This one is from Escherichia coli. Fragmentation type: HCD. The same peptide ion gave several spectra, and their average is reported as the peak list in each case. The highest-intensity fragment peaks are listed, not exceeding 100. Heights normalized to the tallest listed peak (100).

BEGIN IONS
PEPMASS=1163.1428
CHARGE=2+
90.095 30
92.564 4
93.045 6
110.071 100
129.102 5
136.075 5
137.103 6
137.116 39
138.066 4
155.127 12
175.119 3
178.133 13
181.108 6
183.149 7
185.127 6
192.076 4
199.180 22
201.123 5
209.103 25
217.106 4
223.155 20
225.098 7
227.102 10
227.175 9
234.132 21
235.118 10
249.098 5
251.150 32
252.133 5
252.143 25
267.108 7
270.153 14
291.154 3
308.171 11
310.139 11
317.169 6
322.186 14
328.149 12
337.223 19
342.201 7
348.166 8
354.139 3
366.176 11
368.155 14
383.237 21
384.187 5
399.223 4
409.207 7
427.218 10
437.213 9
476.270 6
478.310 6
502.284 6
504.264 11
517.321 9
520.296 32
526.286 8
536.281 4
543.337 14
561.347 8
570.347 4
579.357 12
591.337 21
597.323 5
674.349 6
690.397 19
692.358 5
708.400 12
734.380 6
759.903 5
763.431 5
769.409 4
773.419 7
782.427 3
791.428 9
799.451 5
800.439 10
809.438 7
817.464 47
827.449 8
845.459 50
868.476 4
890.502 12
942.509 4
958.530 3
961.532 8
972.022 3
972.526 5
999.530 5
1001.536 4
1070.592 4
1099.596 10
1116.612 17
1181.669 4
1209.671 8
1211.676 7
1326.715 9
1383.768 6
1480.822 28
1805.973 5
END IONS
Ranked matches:
* LIDK(+8)TEHPGPLPETVVAHLDK(+8) (prob. 0.99)
Elemental formula: C92[13C]12H169N23[15N]4O32
Calculated monoisotopic mass: 2324.2711 Da
Matched intensity: 72%
Protein match: S-adenosylmethionine decarboxylase proenzyme (speD, P0A7F6)
Position in protein: 91-111
Taxon: Escherichia coli
Assigned peaks: y1 = 155.127 | y2 = 270.153 | y3 = 383.237 | y4 = 520.296 | y5 = 591.337 | y6 = 690.397 | y10 = 1116.612 | y13 = 1383.768 | y14 = 1480.822 | y15(2+) = 809.438 | b2 = 227.175 | b3 = 342.201 | b4 = 478.310 | b5 = 579.357 | b6 = 708.400 | b7 = 845.459 | b8 = 942.509 | b9 = 999.530 | b11 = 1209.671 | b17 = 1805.973 | b18(2+) = 972.022 | y1-H2O = 137.116 | y2-H2O = 252.143 | y4-H2O = 502.284 | y11-H2O = 1211.676 | y15-H2O(2+) = 800.439 | b5-H2O = 561.347 | b7-H2O = 827.449 | b14-H2O(2+) = 759.903 | a2 = 199.180 | a7 = 817.464 | a11 = 1181.669 | AH-CO internal = 181.108 | TV internal = 201.123 | AH internal = 209.103 | HL-CO internal = 223.155 | PE internal = 227.102 | HP internal = 235.118 | EH-H2O internal = 249.098 | HL internal = 251.150 | PGP internal = 252.133 | EH internal = 267.108 | VAH internal = 308.171 | PET-H2O internal = 310.139 | AHL internal = 322.186 | PET internal = 328.149 | HLD internal = 366.176 | TEH internal = 368.155 | PETV internal = 427.218 | AHLD internal = 437.213 | K(+8)TEH internal = 504.264 | PETVV internal = 526.286 | PETVVA internal = 597.323 | imm H = 110.071 | b18(2+)+i = 972.526